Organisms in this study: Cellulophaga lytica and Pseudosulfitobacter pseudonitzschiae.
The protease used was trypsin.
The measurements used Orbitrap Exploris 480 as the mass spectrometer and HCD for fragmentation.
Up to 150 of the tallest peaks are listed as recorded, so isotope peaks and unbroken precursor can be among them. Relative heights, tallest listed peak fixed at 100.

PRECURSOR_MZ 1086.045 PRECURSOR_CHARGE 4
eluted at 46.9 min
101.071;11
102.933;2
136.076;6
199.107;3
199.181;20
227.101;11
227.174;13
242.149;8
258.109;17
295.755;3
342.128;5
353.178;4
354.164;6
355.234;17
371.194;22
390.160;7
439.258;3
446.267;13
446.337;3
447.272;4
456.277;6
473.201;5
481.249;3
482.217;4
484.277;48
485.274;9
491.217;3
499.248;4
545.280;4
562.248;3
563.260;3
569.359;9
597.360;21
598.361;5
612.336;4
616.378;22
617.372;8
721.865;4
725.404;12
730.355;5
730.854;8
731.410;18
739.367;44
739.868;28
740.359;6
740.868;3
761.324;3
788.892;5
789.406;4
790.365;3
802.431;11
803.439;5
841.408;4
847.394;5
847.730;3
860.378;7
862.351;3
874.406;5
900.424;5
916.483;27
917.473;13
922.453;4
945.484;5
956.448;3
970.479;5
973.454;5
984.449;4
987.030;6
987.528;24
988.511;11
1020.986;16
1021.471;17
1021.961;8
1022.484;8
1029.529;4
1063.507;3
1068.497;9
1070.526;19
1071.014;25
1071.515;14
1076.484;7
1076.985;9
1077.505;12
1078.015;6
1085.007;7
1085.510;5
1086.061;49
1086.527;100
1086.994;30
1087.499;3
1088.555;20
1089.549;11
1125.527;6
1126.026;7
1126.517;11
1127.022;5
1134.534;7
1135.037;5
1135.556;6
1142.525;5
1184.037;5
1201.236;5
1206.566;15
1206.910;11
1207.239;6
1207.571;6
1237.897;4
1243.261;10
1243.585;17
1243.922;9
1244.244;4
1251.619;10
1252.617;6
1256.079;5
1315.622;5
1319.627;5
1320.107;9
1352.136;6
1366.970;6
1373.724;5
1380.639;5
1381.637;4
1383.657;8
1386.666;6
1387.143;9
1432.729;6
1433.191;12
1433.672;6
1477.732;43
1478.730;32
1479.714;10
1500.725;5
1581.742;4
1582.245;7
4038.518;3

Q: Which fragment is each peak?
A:
y4 446.267
y6 +GI 616.378
y7 +D 731.410
y8 +A 802.431
y9 +N 916.483
y10 +A 987.528
y11 +T 1088.555
y12 +Y 1251.619
y14 +PE 1477.732
y14^2 739.367
y15^2 +V 788.892
y18^2 +SFE 970.479
y24^2 1315.622
y26^2 +AA 1386.666
y29^2 +YNL 1581.742
y31^3 +EI 1135.556
b2 +LI 227.174
b3 +Q 355.234
b4 +E 484.277
b5 +I 597.360
b6 +Q 725.404
b24^3 922.453
b25^2 +V 1432.729
y14-H2O^2 730.355
y14-NH3^2 730.854
a2 199.181
int(PE-CO) 199.107
int(PE) 227.101
int(IQ) 242.149
int(QE) 258.109
int(PDE) 342.128
int(IQE) 371.194
int(QEIQ) 499.248
int(PEYTA) 562.248
immonium Q 101.071
immonium Y 136.076
y4 M+1 447.272
b5 M+1 598.361
y14^2 M+1 739.868
y8 M+1 803.439
y11 M+1 1089.549
y12 M+1 1252.617
y14 M+1 1478.730
y29^2 M+1 1582.245

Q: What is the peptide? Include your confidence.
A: LIQEIQPDEIYNLAAMSHVHVSFEVPEYTANADGIGTLR
ID confidence: 0.99